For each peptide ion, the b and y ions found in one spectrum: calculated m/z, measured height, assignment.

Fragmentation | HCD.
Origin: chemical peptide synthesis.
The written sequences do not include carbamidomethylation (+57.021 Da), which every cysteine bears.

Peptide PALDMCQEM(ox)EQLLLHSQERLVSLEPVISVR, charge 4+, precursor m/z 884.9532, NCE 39
* (169.097, 100%) b2
* (175.119, 73%) y1
* (282.181, 19%) b3
* (397.208, 54%) b4
* (474.303, 8%) y4
* (528.249, 15%) b5
* (670.425, 67%) y6
* (684.422, 9%) y12++
* (688.279, 11%) b6
* (799.467, 9%) y7
* (856.489, 55%) y15++
* (912.551, 9%) y8
* (925.018, 78%) y16++
* (945.380, 10%) b8
* (981.560, 62%) y17++
* (999.583, 19%) y9
* (1038.102, 53%) y18++
* (1094.644, 20%) y19++
* (1098.652, 10%) y10
* (1158.674, 16%) y20++
* (1211.736, 15%) y11
* (1223.195, 10%) y21++

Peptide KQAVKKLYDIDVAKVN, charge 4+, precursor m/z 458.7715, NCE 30
* (133.061, 23%) y1
* (216.134, 1%) y4++
* (232.129, 14%) y2
* (257.161, 4%) b2
* (265.668, 9%) y5++
* (328.198, 4%) b3
* (358.882, 10%) b9+++
* (360.224, 26%) y3
* (396.576, 2%) b10+++
* (398.774, 4%) b7++
* (427.266, 7%) b4
* (431.261, 100%) y4
* (434.919, 15%) b11+++
* (480.305, 7%) b8++
* (530.330, 36%) y5
* (537.819, 60%) b9++
* (555.361, 3%) b5
* (594.361, 13%) b10++
* (645.357, 25%) y6
* (651.874, 51%) b11++
* (683.456, 2%) b6
* (701.409, 2%) b12++
* (736.927, 2%) b13++
* (796.540, 3%) b7
* (959.604, 1%) b8
* (1074.631, 1%) b9

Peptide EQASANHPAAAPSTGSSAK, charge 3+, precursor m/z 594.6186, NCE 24
* (258.108, 12%) b2
* (329.146, 2%) b3
* (367.688, 59%) y8++
* (403.206, 7%) y9++
* (449.235, 3%) y5
* (522.770, 8%) y12++
* (524.744, 1%) b11++
* (550.283, 4%) y6
* (591.299, 5%) y13++
* (637.315, 8%) y7
* (648.321, 23%) y14++
* (683.839, 34%) y15++
* (727.355, 74%) y16++
* (734.368, 47%) y8
* (738.317, 2%) b7
* (762.874, 100%) y17++
* (805.405, 5%) y9
* (876.442, 4%) y10
* (947.479, 1%) y11
* (1044.532, 10%) y12
* (1048.481, 1%) b11

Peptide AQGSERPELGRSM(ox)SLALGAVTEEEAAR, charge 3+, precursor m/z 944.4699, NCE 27
* (175.119, 100%) y1
* (446.236, 50%) y4
* (575.278, 50%) y5
* (629.300, 50%) b6
* (855.396, 50%) b8
* (900.457, 50%) b17++
* (904.437, 50%) y8
* (989.007, 100%) y19++
* (1014.021, 50%) b20++
* (1032.496, 100%) y10
* (1102.055, 50%) y21++
* (1145.580, 50%) y11
* (1193.587, 50%) b23++

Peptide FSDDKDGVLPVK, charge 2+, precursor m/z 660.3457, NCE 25
* (147.113, 27%) y1
* (235.108, 11%) b2
* (246.181, 6%) y2
* (343.234, 100%) y3
* (350.135, 6%) b3
* (428.269, 3%) y8++
* (456.318, 23%) y4
* (465.162, 19%) b4
* (485.782, 15%) y9++
* (489.232, 2%) b9++
* (537.759, 9%) b10++
* (543.295, 37%) y10++
* (586.812, 49%) y11++
* (593.257, 9%) b5
* (612.408, 23%) y6
* (708.284, 22%) b6
* (727.435, 31%) y7
* (765.305, 2%) b7
* (855.530, 22%) y8
* (864.373, 25%) b8
* (970.557, 13%) y9
* (977.457, 76%) b9
* (1074.510, 2%) b10
* (1085.584, 16%) y10
* (1172.616, 5%) y11
* (1173.579, 22%) b11

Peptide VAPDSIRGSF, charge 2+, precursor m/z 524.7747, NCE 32
* (166.086, 7%) y1
* (171.113, 10%) b2
* (439.722, 100%) y8++
* (466.241, 4%) y4
* (475.241, 5%) y9++
* (579.325, 4%) y5
* (666.357, 43%) y6
* (781.384, 61%) y7
* (878.437, 49%) y8
* (949.474, 5%) y9